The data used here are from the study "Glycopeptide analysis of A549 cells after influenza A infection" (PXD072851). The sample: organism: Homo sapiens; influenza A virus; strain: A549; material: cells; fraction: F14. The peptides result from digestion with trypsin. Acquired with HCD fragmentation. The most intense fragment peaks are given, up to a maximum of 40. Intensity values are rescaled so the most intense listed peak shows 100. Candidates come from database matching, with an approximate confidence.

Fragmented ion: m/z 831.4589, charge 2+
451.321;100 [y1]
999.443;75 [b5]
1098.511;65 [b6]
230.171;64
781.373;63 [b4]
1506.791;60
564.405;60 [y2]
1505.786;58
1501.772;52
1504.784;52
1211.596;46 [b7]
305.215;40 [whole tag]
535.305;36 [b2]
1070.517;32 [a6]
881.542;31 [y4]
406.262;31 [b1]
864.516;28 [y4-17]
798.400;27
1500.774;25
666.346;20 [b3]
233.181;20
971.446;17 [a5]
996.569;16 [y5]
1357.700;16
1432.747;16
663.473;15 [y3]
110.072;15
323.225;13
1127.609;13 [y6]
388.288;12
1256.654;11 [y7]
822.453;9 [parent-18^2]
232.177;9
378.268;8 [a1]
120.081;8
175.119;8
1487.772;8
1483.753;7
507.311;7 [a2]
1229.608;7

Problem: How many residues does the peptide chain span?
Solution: 8 residues.

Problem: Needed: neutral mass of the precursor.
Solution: The calculation (m/z − 1.00728) × 2 returns 1660.903 Da.

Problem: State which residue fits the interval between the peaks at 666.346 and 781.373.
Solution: Gap: 115.027 | Match: aspartate (D) | Residue mass: 115.027

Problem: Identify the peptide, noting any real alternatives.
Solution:
* [TMTpro]-TEMDW[Dioxidation]VLK[TMTpro] (probable, 90%)

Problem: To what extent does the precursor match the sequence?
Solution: Theory gives m/z 831.4568; the error is then +2.5 ppm.

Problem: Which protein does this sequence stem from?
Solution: Heterogeneous nuclear ribonucleoprotein F (HNRNPF, P52597, Homo sapiens), residues 91 to 98.

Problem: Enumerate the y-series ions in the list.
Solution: y1, y2, y3, y4, y5, y6 and y7.

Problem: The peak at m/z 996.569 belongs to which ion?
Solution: m/z 996.569 is due to y5, that is, the last 5 residues (DWVLK), charge 1+.